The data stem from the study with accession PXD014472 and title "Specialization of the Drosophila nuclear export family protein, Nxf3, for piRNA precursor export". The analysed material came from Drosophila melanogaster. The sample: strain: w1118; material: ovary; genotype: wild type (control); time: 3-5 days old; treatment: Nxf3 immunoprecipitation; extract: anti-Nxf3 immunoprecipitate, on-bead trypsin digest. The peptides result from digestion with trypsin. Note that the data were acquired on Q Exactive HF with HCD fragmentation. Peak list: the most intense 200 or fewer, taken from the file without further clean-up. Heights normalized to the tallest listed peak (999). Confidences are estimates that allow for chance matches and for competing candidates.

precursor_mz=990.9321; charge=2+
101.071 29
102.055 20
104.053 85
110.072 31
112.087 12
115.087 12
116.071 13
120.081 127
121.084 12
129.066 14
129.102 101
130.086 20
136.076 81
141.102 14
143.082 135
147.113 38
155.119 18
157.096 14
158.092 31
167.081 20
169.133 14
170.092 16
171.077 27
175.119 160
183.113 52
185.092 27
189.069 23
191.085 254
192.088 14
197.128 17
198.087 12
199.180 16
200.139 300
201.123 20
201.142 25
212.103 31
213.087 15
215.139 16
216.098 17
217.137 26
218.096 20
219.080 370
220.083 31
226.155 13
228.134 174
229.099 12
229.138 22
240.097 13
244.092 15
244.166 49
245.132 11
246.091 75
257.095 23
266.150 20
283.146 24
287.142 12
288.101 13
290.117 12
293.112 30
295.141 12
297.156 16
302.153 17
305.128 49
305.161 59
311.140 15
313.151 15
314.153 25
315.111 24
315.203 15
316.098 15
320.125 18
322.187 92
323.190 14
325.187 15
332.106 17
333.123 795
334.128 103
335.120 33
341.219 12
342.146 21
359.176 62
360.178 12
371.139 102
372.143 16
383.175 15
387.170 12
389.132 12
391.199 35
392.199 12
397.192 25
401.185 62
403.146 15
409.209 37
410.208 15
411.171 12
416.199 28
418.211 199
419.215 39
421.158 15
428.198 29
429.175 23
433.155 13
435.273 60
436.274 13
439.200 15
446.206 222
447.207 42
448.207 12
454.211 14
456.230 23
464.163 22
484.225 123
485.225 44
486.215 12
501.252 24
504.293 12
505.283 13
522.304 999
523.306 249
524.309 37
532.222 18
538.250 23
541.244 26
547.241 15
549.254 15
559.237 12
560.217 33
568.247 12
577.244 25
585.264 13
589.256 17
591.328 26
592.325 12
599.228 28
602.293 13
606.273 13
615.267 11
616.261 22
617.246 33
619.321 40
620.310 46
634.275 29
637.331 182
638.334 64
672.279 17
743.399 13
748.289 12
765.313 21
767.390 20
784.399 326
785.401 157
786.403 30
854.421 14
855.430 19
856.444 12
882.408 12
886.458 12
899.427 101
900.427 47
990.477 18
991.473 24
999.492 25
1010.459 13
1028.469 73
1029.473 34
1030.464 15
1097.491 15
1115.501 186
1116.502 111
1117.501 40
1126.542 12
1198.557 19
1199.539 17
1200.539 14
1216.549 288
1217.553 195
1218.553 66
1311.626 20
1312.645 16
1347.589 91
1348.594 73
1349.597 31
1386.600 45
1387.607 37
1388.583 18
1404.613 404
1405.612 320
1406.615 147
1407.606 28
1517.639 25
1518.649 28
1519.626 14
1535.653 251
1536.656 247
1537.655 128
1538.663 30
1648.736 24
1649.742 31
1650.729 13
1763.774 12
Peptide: SMNIMGMTSEDFN[Deamidated]SIFR - firm, 99%
Elemental formula: C83H129N21O29S3; Calculated mass: 1979.8427 Da; Share of listed intensity explained: 79%; Cleavages seen: 15 of 16; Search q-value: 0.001
Assignments:
* 102.055 = Imm-E
* 104.053 = Imm-M
* 112.087 = Imm-R-NH3
* 120.081 = Imm-F
* 121.084 = Imm-F iso1
* 158.092 = y1-NH3
* 175.119 = y1
* 183.113 = SI-H2O internal
* 189.069 = MG internal
* 191.085 = a2
* 192.088 = a2 iso1
* 200.139 = NI-CO internal
* 201.123 = SI internal
* 201.142 = NI-CO internal iso1
* 217.137 = IM-CO internal
* 218.096 = MN-CO internal
* 219.080 = b2
* 220.083 = b2 iso1
* 228.134 = NI internal
* 229.138 = NI internal iso1
* 245.132 = IM internal
* 246.091 = MN internal
* 290.117 = GMT internal
* 302.153 = IMG internal
* 305.128 = a3
* 305.161 = y2-NH3
* 315.111 = b3-H2O
* 316.098 = b3-NH3
* 320.125 = MTS internal
* 322.187 = y2
* 323.190 = y2 iso1
* 333.123 = b3
* 334.128 = b3 iso1
* 359.176 = MNI internal
* 360.178 = MNI internal iso1
* 416.199 = NIMG internal
* 418.211 = a4
* 419.215 = a4 iso1
* 421.158 = MGMT internal
* 428.198 = b4-H2O
* 433.155 = TSED internal
* 435.273 = y3
* 436.274 = y3 iso1
* 446.206 = b4
* 447.207 = b4 iso1
* 448.207 = b4 iso2
* 504.293 = y4-H2O
* 522.304 = y4
* 523.306 = y4 iso1
* 524.309 = y4 iso2
* 549.254 = y9-H2O²⁺
* 559.237 = b5-H2O
* 560.217 = b5-NH3
* 577.244 = b5
* 606.273 = a6
* 616.261 = b6-H2O
* 617.246 = b6-NH3
* 619.321 = y5-H2O
* 620.310 = y5-NH3
* 634.275 = b6
* 637.331 = y5
* 638.334 = y5 iso1
* 748.289 = b7-NH3
* 765.313 = b7
* 784.399 = y6
* 785.401 = y6 iso1
* 786.403 = y6 iso2
* 882.408 = y7-NH3
* 899.427 = y7
* 900.427 = y7 iso1
* 1010.459 = y8-H2O
* 1028.469 = y8
* 1029.473 = y8 iso1
* 1097.491 = y9-H2O
* 1115.501 = y9
* 1116.502 = y9 iso1
* 1117.501 = y9 iso2
* 1216.549 = y10
* 1217.553 = y10 iso1
* 1218.553 = y10 iso2
* 1347.589 = y11
* 1348.594 = y11 iso1
* 1349.597 = y11 iso2
* 1386.600 = y12-H2O
* 1387.607 = y12-H2O iso1
* 1404.613 = y12
* 1405.612 = y12 iso1
* 1406.615 = y12 iso2
* 1407.606 = y12 iso3
* 1517.639 = y13-H2O
* 1518.649 = y13-H2O iso1
* 1535.653 = y13
* 1536.656 = y13 iso1
* 1537.655 = y13 iso2
* 1538.663 = y13 iso3
* 1648.736 = y14
* 1649.742 = y14 iso1